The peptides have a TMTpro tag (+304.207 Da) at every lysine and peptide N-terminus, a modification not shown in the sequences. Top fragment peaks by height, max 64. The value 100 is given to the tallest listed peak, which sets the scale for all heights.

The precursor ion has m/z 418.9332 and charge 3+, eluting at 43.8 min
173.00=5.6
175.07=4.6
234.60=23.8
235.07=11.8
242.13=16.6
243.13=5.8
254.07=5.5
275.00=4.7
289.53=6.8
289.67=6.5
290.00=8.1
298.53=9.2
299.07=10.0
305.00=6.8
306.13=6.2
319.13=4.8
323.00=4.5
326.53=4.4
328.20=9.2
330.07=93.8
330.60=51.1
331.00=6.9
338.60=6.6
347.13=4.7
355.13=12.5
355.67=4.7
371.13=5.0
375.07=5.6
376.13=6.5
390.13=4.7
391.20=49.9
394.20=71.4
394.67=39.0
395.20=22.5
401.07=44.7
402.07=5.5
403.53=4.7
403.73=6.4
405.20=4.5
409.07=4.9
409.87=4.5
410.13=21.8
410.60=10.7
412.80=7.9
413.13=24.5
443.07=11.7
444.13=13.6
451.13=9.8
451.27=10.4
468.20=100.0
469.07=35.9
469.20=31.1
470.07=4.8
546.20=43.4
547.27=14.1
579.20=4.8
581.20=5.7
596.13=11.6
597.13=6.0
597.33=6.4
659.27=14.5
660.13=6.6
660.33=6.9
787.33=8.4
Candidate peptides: {"AGLLQPPVR": "very strong"}
Elemental formula: C51[13C]7H100N14[15N]2O14
Calculated mass: 1253.7780 Da
Mass error: -0.2 ppm
Cleavages seen: 6 of 8
Source protein: Cell division cycle and apoptosis regulator protein 1 (CCAR1, Q8IX12)
Neutral mass: 1253.778 Da
Residues whose order the peaks leave open: G2-L3, P7-V8
Peak assignments:
468.20  y4
330.07  b4²⁺
394.20  b5²⁺
546.20  b3
469.07  y4 13C
413.13  parent-H2O³⁺
234.60  y4²⁺
659.27  b4
547.27  b3 13C
355.13  y6²⁺
443.07  b6²⁺
596.13  y5
299.07  y5²⁺
451.13  y4-NH3
787.33  b5
660.13  b4 13C
376.13  b1
597.13  y5 13C
371.13  y3
175.07  y1
405.20  a2

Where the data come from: Source organism: Homo sapiens. Sample details: material: pluripotent stem cell chromatin; extract: anti-PCGF3+5 chromatin immunoprecipitation (RIME). Proteolysis was carried out with trypsin. The fragmentation method was CID, and the measurements were made on Orbitrap Fusion Lumos. MS2 resolution: low (0.5 m/z tolerance).